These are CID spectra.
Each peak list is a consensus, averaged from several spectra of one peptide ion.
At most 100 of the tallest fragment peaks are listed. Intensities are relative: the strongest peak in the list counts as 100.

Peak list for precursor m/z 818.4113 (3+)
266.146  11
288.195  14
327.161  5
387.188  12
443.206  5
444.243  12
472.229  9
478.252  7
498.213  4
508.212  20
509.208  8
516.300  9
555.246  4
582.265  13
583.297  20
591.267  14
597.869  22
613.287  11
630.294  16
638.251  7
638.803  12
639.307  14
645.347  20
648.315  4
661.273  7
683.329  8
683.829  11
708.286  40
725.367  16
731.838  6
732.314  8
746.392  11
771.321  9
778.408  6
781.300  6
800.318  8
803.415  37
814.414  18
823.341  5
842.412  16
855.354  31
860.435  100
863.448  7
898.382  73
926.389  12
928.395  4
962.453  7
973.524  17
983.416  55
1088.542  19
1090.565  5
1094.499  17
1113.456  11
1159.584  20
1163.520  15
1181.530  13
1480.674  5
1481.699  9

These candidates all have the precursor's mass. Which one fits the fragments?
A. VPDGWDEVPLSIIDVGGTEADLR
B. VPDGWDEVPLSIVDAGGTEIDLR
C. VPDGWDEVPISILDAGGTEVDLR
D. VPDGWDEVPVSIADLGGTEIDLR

VPDGWDEVPVSIADLGGTEIDLR, listed as D. Tally of matched b and y ions: 4 for A, 9 for B, 4 for C and 14 for D.

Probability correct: 99%
Peak annotations: y(2) 288.195 | y(5) 645.347 | y(6) 746.392 | y(7) 803.415 | y(8) 860.435 | y(9) 973.524 | y(10) 1088.542 | y(11) 1159.584 | y(15)(2+) 778.408 | b(5) 555.246 | b(8) 898.382 | b(10) 1094.499 | b(11) 1181.530 | b(14) 1480.674 | y(9)-H2O(2+) 478.252 | b(7)-H2O 781.300 | b(11)-H2O 1163.520 | SIAD internal 387.188 | PVSIAD internal 583.297